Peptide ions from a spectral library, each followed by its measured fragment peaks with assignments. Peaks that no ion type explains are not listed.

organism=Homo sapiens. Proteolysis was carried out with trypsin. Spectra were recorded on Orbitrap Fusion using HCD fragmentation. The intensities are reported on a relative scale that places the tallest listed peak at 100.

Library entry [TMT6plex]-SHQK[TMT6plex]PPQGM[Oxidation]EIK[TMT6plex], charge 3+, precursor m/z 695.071
110.071:2 "imm H"
230.170:10 "tag ion"
317.202:3 "b1"
376.275:4 "y1"
454.261:3 "b2"
470.292:11 "b4 2+"
489.360:2 "y2"
518.819:3 "b5 2+"
540.817:4 "y8-CH4SO 2+"
572.816:5 "y8 2+"
582.319:4 "b3"
618.403:1 "y3"
631.374:5 "b7 2+"
659.883:2 "b8 2+"
673.737:100 "p-CH4SO 3+"
689.067:2 "p-H2O 3+"
719.444:2 "y9-CH4SO 2+"
751.446:1 "y9 2+"
751.943:1 "y9 2+ isotope"
758.460:3 "y5-CH4SO"
822.462:3 "y5"
852.005:3 "y11-CH4SO 2+"
884.002:2 "y11 2+"
911.578:1 "a4"
939.576:6 "b4"
983.574:2 "y7-CH4SO"
1047.568:1 "y7"
1080.625:7 "y8-CH4SO"
1144.620:4 "y8"
Est. probability: 99%